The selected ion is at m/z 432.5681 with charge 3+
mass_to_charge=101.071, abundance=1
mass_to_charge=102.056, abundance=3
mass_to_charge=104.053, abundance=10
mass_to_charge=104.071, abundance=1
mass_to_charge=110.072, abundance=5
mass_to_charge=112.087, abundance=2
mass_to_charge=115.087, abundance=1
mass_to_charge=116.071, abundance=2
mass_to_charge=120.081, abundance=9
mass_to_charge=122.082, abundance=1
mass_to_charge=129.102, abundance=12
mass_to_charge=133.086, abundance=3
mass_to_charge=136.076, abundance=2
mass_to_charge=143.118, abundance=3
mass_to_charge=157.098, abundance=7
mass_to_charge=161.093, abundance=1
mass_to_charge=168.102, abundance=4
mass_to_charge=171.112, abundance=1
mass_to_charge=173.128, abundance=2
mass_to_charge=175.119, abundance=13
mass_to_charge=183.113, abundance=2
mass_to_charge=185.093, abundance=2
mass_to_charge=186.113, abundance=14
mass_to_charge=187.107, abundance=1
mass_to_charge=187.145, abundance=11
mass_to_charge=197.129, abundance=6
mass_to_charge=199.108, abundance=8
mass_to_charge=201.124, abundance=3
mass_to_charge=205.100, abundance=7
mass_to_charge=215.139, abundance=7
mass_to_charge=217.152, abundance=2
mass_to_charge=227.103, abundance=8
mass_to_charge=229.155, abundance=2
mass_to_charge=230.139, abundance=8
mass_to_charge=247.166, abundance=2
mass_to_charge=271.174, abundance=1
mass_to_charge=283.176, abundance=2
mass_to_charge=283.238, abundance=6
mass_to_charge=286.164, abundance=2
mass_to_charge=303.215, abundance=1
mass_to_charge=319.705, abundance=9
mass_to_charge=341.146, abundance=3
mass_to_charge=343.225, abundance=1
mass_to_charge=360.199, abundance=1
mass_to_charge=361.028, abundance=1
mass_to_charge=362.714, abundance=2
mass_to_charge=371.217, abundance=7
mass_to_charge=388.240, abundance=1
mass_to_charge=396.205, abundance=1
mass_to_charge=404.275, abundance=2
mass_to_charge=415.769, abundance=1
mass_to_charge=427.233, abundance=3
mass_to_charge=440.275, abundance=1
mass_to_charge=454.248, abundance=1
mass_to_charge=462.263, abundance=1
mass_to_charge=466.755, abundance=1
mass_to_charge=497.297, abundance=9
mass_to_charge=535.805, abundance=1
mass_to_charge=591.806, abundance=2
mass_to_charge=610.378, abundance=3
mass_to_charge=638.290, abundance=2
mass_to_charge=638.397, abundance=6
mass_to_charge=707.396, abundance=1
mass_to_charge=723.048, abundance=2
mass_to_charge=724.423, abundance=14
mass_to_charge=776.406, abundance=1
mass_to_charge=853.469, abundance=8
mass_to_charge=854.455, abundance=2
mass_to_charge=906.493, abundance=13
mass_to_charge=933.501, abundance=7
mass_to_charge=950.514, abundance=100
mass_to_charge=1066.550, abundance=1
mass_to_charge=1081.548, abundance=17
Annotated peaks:
102.056  imm(E)
104.053  imm(M)
110.072  imm(H)
112.087  imm(R-NH3)
143.118  internal LG-CO
171.112  internal LG
175.119  y1
187.145  a2
197.129  b2-H2O
199.108  internal PE-CO
215.139  b2
227.103  internal PE
303.215  y2
341.146  internal PEN
362.714  y6^2+
427.233  y7^2+
440.275  y3
466.755  y8-H2O^2+
497.297  y4
591.806  y10^2+
610.378  y5
707.396  y6-NH3
724.423  y6
853.469  y7
933.501  y8-NH3
950.514  y8
1081.548  y9
Match: ITMPENLGHKR
Confidence: confident
PTMs: none
Chemical formula: C55H94N18O16S
Calculated mass: 1294.6816 Da
Precursor error: +0.7 ppm
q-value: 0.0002
Taxon: Homo sapiens
Order not fixed by the main ion series: none

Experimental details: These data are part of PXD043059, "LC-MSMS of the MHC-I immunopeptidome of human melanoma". Material from Homo sapiens was analysed. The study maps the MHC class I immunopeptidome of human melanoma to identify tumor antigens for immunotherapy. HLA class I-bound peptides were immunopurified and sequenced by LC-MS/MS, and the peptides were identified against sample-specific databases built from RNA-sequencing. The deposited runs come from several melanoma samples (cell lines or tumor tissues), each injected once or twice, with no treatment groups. Sample conditions: extract: MHC class I immunoprecipitated peptides. Enzyme: none (no digestion step). Instrument: orbitrap.